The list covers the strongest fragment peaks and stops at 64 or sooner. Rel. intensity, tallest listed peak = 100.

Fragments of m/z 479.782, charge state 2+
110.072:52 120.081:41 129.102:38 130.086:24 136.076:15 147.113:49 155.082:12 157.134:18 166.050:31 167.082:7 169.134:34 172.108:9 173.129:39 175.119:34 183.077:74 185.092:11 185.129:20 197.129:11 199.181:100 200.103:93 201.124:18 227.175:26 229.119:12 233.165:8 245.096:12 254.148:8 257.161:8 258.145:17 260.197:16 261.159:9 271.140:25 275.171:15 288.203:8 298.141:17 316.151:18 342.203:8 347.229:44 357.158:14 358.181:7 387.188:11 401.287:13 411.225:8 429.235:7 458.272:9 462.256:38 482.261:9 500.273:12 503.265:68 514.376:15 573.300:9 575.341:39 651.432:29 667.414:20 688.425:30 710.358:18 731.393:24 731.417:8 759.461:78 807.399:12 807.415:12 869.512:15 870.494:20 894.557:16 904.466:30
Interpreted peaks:
200.103 → b2
759.461 → y7
183.077 → b2-NH3
147.113 → y1
347.229 → y3
575.341 → y5
129.102 → y1-H2O
462.256 → y4
688.425 → y6
271.140 → b3
130.086 → y1-NH3
870.494 → y8-NH3
316.151 → int. LDS
298.141 → int. LDS-H2O
260.197 → y2
869.512 → y8-H2O
172.108 → a2
342.203 → int. LLD
429.235 → int. LLDS
Best hit: AQALLDSLK
ID confidence: 99%
Modifications: none
Calculated monoisotopic mass: 957.5495 Da
Bonds covered: 7 of 8
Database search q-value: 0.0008
Measured neutral mass: 957.549 Da
Order not fixed by the main ion series: A1-Q2

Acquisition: Species listed for the study: Spodoptera frugiperda and Trichoplusia ni. Sample details: strain: Sf21; material: cells; extract: tryptic peptides, high pH reversed-phase prefractionated; method: MaxQuant Andromeda peak list, HCD FTMS. The proteins had been digested by trypsin. The software merged each recognised isotope cluster into one peak at charge 1.